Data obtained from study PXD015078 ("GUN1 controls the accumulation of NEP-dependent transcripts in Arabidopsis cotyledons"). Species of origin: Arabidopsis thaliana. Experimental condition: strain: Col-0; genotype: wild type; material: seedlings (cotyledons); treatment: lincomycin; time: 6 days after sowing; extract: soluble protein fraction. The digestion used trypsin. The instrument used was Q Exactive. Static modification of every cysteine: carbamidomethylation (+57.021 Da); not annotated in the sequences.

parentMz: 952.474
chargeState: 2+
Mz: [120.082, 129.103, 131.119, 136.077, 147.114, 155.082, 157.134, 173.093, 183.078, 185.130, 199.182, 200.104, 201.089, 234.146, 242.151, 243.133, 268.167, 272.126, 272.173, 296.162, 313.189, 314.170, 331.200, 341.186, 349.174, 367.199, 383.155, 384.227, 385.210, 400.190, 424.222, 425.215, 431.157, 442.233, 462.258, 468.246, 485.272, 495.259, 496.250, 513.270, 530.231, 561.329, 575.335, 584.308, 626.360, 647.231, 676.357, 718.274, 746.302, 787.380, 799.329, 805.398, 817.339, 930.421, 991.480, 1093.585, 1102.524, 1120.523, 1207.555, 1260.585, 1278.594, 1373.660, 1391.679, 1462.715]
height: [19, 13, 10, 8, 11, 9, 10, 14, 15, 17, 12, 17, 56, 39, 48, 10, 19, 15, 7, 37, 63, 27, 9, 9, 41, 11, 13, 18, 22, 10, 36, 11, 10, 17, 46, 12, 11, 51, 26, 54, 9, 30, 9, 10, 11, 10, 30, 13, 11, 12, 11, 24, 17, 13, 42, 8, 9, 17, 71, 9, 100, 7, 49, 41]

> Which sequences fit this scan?
EALQAIASEWEDVIDSK
Conf.: firm
Alternative assignments: none in contention

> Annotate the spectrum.
y11 1278.59
y10 1207.56
int(ALQ) 313.19
b2 201.09
b5 513.27
b5-H2O 495.26
y12 1391.68
int(LQ) 242.15
y4 462.26
y8 991.48
y3 349.17
y13 1462.72
y2 234.15
b3-H2O 296.16
b4-H2O 424.22
y5 561.33
y6 676.36
b3 314.17
y7 805.40
int(ALQA) 384.23
y9 1120.52
b4 442.23
int(QA) 200.10
int(AL) 185.13
b2-H2O 183.08
a2 173.09
y1-H2O 129.10
a5 485.27
b6 626.36
y1 147.11
int(WED) 431.16
int(AL-CO) 157.13
y11-H2O 1260.59
int(WEDV) 530.23
y12-H2O 1373.66

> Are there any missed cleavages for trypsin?
Zero.